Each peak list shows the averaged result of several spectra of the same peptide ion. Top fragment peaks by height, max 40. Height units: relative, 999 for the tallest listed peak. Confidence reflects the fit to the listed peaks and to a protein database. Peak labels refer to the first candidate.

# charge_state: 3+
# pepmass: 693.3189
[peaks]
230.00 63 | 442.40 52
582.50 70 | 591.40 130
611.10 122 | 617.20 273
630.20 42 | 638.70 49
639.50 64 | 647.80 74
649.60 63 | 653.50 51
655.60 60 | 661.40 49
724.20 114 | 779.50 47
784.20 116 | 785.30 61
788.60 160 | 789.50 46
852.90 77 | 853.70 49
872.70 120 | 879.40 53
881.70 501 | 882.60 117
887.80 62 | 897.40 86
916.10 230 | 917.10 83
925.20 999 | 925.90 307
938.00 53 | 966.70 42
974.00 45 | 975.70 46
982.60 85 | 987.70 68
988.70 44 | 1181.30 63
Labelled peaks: 784.20 -> y7 | 897.40 -> y8 | 724.20 -> y12^2+ | 788.60 -> y13^2+ | 852.90 -> y14^2+ | 881.70 -> y15^2+ | 925.20 -> y16^2+ | 617.20 -> y16^3+ | 982.60 -> y17^2+ | 230.00 -> b2 | 1181.30 -> b10 | 591.40 -> b10^2+ | 647.80 -> b11^2+ | 938.00 -> b16^2+ | 879.40 -> y8-18 | 916.10 -> y16-18^2+ | 611.10 -> y16-18^3+ | 872.70 -> y15-18^2+ or y15-17^2+ | 785.30 -> y7 isotope
Proposed sequence: NDSGEETRYEILNDHTGK
Posterior probability: 99%
Other possibilities: nothing close
Mods: none
Theoretical neutral mass: 2076.9348 Da
Intensity explained: 70%
Source protein: Putative primary metabolism protein prl65 (prl65, G2TRL4)
Protein's organism: Schizosaccharomyces pombe
Order not shown by the fragments: T7-E10, L12-T16, G17-K18

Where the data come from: The biological material was derived from Schizosaccharomyces pombe. Frag. method: CID. Fragment m/z values are accurate only to about 0.5.